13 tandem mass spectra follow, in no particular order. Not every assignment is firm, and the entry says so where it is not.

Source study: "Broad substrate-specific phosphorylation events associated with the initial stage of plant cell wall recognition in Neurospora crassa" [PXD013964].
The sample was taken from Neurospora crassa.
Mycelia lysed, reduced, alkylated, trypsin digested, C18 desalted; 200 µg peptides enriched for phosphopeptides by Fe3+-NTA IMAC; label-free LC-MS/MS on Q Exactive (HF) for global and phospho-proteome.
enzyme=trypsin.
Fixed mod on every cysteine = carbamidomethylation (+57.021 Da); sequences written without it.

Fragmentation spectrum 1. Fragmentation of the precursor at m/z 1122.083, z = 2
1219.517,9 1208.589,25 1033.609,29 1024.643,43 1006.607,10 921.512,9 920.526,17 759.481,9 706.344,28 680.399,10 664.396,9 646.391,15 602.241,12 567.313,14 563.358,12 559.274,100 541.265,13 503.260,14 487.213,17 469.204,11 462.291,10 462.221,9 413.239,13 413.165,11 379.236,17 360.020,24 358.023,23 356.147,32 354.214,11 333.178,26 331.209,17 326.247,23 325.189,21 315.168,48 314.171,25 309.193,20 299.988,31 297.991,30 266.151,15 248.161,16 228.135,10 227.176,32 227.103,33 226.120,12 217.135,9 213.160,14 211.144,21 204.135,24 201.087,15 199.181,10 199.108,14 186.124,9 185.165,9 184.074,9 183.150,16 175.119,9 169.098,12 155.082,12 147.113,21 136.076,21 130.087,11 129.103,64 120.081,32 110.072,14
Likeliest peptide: N[+0.9840]GDKADEFVGANPPALLATITK 80%
Precursor neutral mass: 2242.151 Da
Assignments: 120.081 is immonium F; 129.103 is y1-H2O; 130.087 is y1-NH3; 147.113 is y1; 248.161 is y2; 462.291 is y4; 469.204 is b5-H2O; 487.213 is b5; 602.241 is b6; 1024.643 is y10; 1219.517 is b12

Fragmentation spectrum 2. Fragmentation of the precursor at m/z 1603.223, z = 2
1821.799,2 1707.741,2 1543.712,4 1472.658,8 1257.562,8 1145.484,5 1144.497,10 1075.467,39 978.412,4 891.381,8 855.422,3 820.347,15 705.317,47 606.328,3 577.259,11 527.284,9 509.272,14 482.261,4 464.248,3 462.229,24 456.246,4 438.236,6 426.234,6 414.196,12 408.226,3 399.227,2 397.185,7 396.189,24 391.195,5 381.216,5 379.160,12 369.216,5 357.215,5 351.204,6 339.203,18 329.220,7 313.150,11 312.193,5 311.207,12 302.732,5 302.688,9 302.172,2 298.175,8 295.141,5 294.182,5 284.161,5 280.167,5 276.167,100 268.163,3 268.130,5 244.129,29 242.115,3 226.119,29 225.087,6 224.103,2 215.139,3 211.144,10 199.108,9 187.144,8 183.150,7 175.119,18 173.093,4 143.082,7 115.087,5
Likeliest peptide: AATISTPLSASNGLDYASQLS[+79.9663]PSADGADADTR selected as M+2 95%
Backbone bonds with an ion: 13 of 31 | Precursor neutral mass: 3204.431 Da (M+2 peak)
Assignments: 115.087 is a2; 143.082 is b2; 173.093 is internal AT; 175.119 is y1; 183.150 is internal PL-CO; 187.144 is internal TI-CO; 199.108 is internal TP; 211.144 is internal PL; 215.139 is internal TI; 226.119 is b3-H2O; 244.129 is b3; 276.167 is y2; 280.167 is internal PLS-H2O; 284.161 is internal TIS-H2O; 294.182 is internal TPL-H2O; 298.175 is internal PLS; 302.172 is internal TIS; 312.193 is internal TPL; 329.220 is a4; 339.203 is b4-H2O; 357.215 is b4; 369.216 is internal PLSA; 391.195 is y3; 399.227 is internal ISTP; 426.234 is b5-H2O; 456.246 is internal PLSAS; 462.229 is y4; 527.284 is b6-H2O; 577.259 is y5; 705.317 is y7; 820.347 is y8; 891.381 is y9; 978.412 is y10; 1075.467 is y11; 1144.497 is y12-H3PO4; 1257.562 is y13-H3PO4; 1472.658 is y15-H3PO4; 1543.712 is y16-H3PO4; 1821.799 is y18-H3PO4

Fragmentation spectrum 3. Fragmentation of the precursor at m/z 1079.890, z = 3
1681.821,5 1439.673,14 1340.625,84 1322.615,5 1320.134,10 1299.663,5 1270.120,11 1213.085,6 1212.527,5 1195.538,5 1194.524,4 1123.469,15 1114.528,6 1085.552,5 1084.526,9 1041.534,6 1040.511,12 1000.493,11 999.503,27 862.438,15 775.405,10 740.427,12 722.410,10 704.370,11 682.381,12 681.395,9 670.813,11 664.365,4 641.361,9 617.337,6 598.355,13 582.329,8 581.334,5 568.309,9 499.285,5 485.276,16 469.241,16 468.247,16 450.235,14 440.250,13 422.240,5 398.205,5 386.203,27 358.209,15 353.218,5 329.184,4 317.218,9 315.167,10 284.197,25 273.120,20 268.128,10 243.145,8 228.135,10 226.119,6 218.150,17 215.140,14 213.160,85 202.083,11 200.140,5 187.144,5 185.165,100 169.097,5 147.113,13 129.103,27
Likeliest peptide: VIASNLTLEESPSTINKVPEDHSASGGWVAK selected as M+1 99%
Backbone bonds with an ion: 18 of 30 | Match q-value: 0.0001 | Precursor neutral mass: 3236.648 Da (M+1 peak)
Assignments: 129.103 is y1-H2O; 147.113 is y1; 185.165 is a2; 187.144 is internal LT-CO; 200.140 is y2-H2O; 202.083 is internal SN; 213.160 is b2; 215.140 is internal LT; 218.150 is y2; 228.135 is internal NL; 243.145 is internal NK; 273.120 is internal ASN; 284.197 is b3; 315.167 is internal SNL; 317.218 is y3; 329.184 is internal NLT; 353.218 is b4-H2O; 386.203 is internal IASN; 468.247 is b5-NH3; 485.276 is b5; 581.334 is b6-NH3; 598.355 is b6; 617.337 is y6; 641.361 is internal PSTINK; 670.813 is y13++; 681.395 is b7-H2O; 682.381 is b7-NH3; 704.370 is y7; 775.405 is y8; 862.438 is y9; 999.503 is y10; 1040.511 is y20++; 1114.528 is y11; 1213.085 is y23++; 1320.134 is y25++; 1322.615 is y13-H2O; 1340.625 is y13; 1439.673 is y14; 1681.821 is y16

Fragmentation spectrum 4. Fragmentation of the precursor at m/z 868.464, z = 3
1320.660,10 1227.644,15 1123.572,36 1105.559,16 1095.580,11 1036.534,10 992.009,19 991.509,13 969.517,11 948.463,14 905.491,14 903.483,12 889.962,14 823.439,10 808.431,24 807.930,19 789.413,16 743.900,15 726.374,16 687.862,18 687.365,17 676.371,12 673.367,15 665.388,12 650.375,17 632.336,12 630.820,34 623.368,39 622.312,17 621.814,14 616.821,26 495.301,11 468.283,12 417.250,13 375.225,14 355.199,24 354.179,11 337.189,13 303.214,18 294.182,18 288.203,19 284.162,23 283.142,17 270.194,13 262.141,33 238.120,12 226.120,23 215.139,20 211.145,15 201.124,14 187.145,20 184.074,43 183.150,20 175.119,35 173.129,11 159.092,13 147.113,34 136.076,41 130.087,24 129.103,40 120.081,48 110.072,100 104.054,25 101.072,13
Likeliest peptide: RLPQQPGQMSHILQYFGMLLDK selected as M+3 99%
Backbone bonds with an ion: 16 of 21 | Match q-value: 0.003 | Precursor neutral mass: 2602.370 Da (M+3 peak)
Assignments: 101.072 is immonium Q; 104.054 is immonium M; 110.072 is immonium H; 120.081 is immonium F; 129.103 is y1-H2O; 130.087 is y1-NH3; 136.076 is immonium Y; 147.113 is y1; 175.119 is b3-H2O++; 183.150 is internal LP-CO; 211.145 is internal LP; 226.120 is internal PQ; 262.141 is y2; 270.194 is b2; 283.142 is internal QPG; 354.179 is internal PQQ; 375.225 is y3; 495.301 is b4; 621.814 is b11-H2O++; 622.312 is b11-NH3++; 623.368 is b5; 630.820 is b11++; 676.371 is y6; 687.365 is b12++; 687.862 is b12++ 13C; 743.900 is b13++; 807.930 is b14++; 808.431 is b14++ 13C; 823.439 is y7; 905.491 is b8; 991.509 is b17++; 992.009 is b17++ 13C; 1036.534 is b9; 1095.580 is a10; 1105.559 is b10-H2O; 1123.572 is b10; 1227.644 is y10

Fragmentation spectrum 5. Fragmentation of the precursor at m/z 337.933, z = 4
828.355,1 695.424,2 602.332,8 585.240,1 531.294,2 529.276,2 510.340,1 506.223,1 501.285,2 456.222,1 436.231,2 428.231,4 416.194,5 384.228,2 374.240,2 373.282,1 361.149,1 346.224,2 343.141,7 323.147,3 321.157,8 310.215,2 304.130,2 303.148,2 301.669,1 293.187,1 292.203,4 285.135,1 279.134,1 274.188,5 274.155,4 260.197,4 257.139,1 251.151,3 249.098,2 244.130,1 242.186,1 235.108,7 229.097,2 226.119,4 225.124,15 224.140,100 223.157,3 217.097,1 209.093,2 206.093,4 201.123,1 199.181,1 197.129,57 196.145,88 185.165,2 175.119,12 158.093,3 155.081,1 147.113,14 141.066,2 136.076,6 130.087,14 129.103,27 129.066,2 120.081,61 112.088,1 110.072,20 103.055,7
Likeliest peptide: FDKDFGQHILK selected as M+1 95%
Backbone bonds with an ion: 6 of 10 | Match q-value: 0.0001 | Precursor neutral mass: 1347.703 Da (M+1 peak)
Assignments: 110.072 is immonium H; 120.081 is immonium F; 129.103 is y1-H2O; 130.087 is y1-NH3; 147.113 is y1; 235.108 is a2; 242.186 is y2-H2O; 260.197 is y2; 323.147 is internal GQH; 373.282 is y3; 436.231 is internal GQHI; 506.223 is b4; 510.340 is y4; 695.424 is y6

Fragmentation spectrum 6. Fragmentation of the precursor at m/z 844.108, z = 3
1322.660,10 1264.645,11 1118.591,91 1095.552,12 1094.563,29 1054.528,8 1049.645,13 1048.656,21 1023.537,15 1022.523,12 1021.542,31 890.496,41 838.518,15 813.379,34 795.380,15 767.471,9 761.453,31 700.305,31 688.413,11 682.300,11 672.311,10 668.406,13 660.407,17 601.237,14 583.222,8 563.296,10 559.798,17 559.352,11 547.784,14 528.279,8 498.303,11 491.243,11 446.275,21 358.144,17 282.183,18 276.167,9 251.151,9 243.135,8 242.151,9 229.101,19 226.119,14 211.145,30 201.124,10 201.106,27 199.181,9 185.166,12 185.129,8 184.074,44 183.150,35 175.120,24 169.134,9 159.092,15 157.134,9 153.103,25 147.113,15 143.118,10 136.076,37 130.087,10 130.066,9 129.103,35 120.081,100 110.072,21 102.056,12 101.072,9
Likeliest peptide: ENYGHVLPLALGFPMETTIAVTR selected as M+1 99%
Backbone bonds with an ion: 16 of 22 | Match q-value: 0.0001 | Precursor neutral mass: 2529.302 Da (M+1 peak)
Assignments: 102.056 is a1; 110.072 is immonium H; 120.081 is immonium F; 136.076 is immonium Y; 157.134 is internal LA-CO; 175.120 is y1; 183.150 is internal LP-CO; 185.129 is internal LA; 201.106 is internal PM-CO; 201.124 is internal VT; 211.145 is internal LP; 229.101 is internal PM; 242.151 is internal ALG; 276.167 is y2; 282.183 is internal PLA; 358.144 is internal PME; 446.275 is y4; 547.784 is b10++; 559.352 is y5; 559.798 is y10++; 583.222 is b5-H2O; 601.237 is b5; 660.407 is y6; 672.311 is a6; 682.300 is b6-H2O; 700.305 is b6; 761.453 is y7; 795.380 is b7-H2O; 813.379 is b7; 890.496 is y8; 1021.542 is y9; 1023.537 is b9; 1094.563 is b10; 1118.591 is y10; 1264.645 is b12; 1322.660 is y12

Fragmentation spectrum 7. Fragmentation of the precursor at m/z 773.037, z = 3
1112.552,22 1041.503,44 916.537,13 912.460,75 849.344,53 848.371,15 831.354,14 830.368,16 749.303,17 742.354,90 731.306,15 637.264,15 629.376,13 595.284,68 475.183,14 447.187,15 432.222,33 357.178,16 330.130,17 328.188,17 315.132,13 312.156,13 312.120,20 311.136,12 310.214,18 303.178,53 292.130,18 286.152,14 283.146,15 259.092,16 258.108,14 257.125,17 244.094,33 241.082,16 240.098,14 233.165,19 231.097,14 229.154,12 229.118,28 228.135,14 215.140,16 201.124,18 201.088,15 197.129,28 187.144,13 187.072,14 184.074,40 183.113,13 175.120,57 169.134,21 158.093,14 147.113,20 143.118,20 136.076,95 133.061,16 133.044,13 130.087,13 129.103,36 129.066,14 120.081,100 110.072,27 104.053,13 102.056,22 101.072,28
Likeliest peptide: EEAYQQVLDQAEGLFYEQR selected as M+1 98%
Backbone bonds with an ion: 12 of 18 | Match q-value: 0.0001 | Precursor neutral mass: 2316.089 Da (M+1 peak)
Assignments: 101.072 is immonium Q; 102.056 is a1; 120.081 is immonium F; 136.076 is immonium Y; 158.093 is y1-NH3; 175.120 is y1; 187.072 is internal EG; 201.088 is internal EA; 201.124 is internal LD-CO; 228.135 is internal QV; 229.118 is internal LD; 231.097 is a2; 240.098 is internal EQ-H2O; 241.082 is b2-H2O; 244.094 is internal DQ; 257.125 is internal QQ; 258.108 is internal EQ; 259.092 is b2; 286.152 is y2-NH3; 292.130 is internal YQ; 303.178 is y2; 312.120 is b3-H2O; 315.132 is internal DQA; 328.188 is internal VLD; 330.130 is b3; 357.178 is internal LDQ; 432.222 is y3; 475.183 is b4-H2O; 595.284 is y4; 731.306 is b6-H2O; 742.354 is y5; 749.303 is b6; 830.368 is b7-H2O; 831.354 is b7-NH3; 848.371 is b7; 912.460 is y7; 1041.503 is y8; 1112.552 is y9

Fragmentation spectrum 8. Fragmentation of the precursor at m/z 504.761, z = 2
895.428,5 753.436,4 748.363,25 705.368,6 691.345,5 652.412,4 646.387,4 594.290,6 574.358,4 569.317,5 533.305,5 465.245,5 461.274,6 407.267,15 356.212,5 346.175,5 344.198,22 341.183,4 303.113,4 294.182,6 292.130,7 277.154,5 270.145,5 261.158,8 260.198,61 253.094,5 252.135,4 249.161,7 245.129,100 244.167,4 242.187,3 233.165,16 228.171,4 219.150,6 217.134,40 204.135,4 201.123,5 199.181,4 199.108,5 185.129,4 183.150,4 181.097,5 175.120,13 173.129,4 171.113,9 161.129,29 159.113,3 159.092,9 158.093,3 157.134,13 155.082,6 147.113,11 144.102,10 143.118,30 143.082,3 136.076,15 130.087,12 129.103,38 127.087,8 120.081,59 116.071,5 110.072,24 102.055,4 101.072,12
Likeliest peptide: LFGPEE[+14.0157]FR 70%
Precursor neutral mass: 1007.507 Da
Assignments: 102.055 is immonium E; 120.081 is immonium F; 158.093 is y1-NH3; 175.120 is y1; 233.165 is a2; 261.158 is b2; 346.175 is y5++; 465.245 is y3; 594.290 is y4; 691.345 is y5; 748.363 is y6; 895.428 is y7

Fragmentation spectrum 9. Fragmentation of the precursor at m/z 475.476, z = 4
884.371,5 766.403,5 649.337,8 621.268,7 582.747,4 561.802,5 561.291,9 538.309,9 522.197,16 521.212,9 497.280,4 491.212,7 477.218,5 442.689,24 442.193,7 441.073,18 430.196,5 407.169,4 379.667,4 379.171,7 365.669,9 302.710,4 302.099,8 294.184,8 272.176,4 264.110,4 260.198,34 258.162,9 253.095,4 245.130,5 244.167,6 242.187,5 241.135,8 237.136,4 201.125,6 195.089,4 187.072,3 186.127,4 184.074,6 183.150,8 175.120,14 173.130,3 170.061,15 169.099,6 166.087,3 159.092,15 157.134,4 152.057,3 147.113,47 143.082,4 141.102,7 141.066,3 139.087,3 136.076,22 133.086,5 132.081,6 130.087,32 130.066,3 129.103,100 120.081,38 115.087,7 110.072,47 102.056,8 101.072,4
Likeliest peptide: QGTHDVHGS[+79.9663]PLKADDIK selected as M+1 60%
Precursor neutral mass: 1897.875 Da (M+1 peak)
Assignments: 101.072 is a1; 110.072 is immonium H; 129.103 is y1-H2O; 130.087 is y1-NH3; 147.113 is y1; 242.187 is y2-H2O; 260.198 is y2; 302.099 is internal ADD; 379.171 is b7-H2O++; 379.667 is b7-NH3++; 407.169 is b4-NH3; 430.196 is internal KADD; 521.212 is b5-H2O; 522.197 is b5-NH3; 561.291 is y5; 621.268 is b6-NH3

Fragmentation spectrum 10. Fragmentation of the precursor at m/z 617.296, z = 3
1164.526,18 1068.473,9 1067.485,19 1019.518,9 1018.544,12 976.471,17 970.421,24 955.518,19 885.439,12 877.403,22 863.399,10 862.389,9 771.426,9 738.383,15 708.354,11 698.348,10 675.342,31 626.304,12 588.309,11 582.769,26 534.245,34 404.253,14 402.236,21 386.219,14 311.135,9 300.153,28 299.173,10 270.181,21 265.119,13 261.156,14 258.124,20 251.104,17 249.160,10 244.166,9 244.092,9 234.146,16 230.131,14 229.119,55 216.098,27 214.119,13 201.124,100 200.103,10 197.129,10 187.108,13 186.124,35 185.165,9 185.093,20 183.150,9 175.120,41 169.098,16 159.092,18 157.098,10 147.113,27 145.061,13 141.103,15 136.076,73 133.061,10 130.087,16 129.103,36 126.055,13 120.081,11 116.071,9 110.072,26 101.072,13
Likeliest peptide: DLAASGAVPPPSCPMHNK selected as M+1 90%
Backbone bonds with an ion: 8 of 17 | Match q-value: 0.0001 | Precursor neutral mass: 1848.866 Da (M+1 peak)
Assignments: 110.072 is immonium H; 129.103 is y1-H2O; 130.087 is y1-NH3; 147.113 is y1; 201.124 is a2; 216.098 is internal ASG; 229.119 is b2; 261.156 is y2; 300.153 is b3; 534.245 is y9++; 582.769 is y10++; 626.304 is y5; 970.421 is y8; 1067.485 is y9; 1164.526 is y10

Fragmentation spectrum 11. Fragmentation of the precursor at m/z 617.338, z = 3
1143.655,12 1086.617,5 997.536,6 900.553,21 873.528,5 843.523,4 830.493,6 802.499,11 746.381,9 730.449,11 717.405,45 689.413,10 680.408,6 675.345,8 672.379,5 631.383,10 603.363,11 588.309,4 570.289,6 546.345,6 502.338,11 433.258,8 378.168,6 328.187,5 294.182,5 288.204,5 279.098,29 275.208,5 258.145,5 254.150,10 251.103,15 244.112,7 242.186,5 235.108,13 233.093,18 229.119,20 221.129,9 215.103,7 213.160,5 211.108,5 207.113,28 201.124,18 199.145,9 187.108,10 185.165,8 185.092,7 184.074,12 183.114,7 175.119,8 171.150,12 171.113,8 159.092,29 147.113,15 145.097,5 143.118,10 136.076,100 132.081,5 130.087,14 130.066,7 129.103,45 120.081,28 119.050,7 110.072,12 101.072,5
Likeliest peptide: YDVVEVGWGLVEGGLKK selected as M+2 99%
Backbone bonds with an ion: 11 of 16 | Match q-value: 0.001 | Precursor neutral mass: 1848.992 Da (M+2 peak)
Assignments: 129.103 is y1-H2O; 130.087 is y1-NH3; 136.076 is immonium Y; 147.113 is y1; 159.092 is immonium W; 251.103 is a2; 275.208 is y2; 279.098 is b2; 328.187 is internal VVE; 378.168 is b3; 502.338 is y5; 631.383 is y6; 730.449 is y7; 843.523 is y8; 900.553 is y9; 1086.617 is y10; 1143.655 is y11

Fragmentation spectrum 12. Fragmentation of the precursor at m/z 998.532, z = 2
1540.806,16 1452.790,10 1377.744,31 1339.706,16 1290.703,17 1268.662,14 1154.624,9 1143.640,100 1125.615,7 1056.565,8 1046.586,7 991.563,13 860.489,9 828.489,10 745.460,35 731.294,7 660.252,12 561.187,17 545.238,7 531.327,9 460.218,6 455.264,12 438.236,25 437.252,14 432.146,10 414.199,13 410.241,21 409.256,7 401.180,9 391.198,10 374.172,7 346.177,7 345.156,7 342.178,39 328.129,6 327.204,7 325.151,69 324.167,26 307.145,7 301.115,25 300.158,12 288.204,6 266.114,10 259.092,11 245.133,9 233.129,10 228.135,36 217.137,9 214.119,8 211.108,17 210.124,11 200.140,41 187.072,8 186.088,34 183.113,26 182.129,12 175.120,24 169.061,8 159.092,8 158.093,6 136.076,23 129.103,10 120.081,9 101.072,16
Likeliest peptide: QVNLYSFPSVDTLATALR selected as M+1 99%
Backbone bonds with an ion: 12 of 17 | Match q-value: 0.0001 | Precursor neutral mass: 1995.049 Da (M+1 peak)
Assignments: 101.072 is a1; 120.081 is immonium F; 136.076 is immonium Y; 158.093 is y1-NH3; 175.120 is y1; 200.140 is a2; 210.124 is b2-H2O; 211.108 is b2-NH3; 214.119 is internal VN; 228.135 is b2; 288.204 is y2; 324.167 is b3-H2O; 325.151 is b3-NH3; 327.204 is internal VNL; 342.178 is b3; 391.198 is internal NLY; 437.252 is b4-H2O; 438.236 is b4-NH3; 455.264 is b4; 531.327 is y5; 745.460 is y7; 860.489 is y8; 1046.586 is y10; 1143.640 is y11; 1290.703 is y12; 1377.744 is y13; 1540.806 is y14

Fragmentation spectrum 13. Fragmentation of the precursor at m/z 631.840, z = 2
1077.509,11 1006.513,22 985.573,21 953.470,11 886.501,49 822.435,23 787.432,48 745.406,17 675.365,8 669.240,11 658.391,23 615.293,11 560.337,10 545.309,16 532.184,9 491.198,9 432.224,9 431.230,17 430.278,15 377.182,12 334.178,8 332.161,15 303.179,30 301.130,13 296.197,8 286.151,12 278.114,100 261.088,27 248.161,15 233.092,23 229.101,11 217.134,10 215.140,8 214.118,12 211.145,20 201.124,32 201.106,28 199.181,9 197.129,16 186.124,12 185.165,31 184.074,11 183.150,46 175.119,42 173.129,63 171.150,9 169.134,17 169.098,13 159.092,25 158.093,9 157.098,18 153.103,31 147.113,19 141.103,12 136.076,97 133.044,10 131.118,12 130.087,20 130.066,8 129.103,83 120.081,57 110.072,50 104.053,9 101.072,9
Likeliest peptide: YNVVEILQ[+0.9840]QR 98%
Backbone bonds with an ion: 8 of 9 | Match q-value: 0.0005 | Precursor neutral mass: 1261.665 Da
Assignments: 101.072 is immonium Q; 136.076 is immonium Y; 158.093 is y1-NH3; 175.119 is y1; 261.088 is b2-NH3; 278.114 is b2; 286.151 is y2-NH3; 303.179 is y2; 377.182 is b3; 432.224 is y3; 545.309 is y4; 658.391 is y5; 787.432 is y6; 886.501 is y7; 985.573 is y8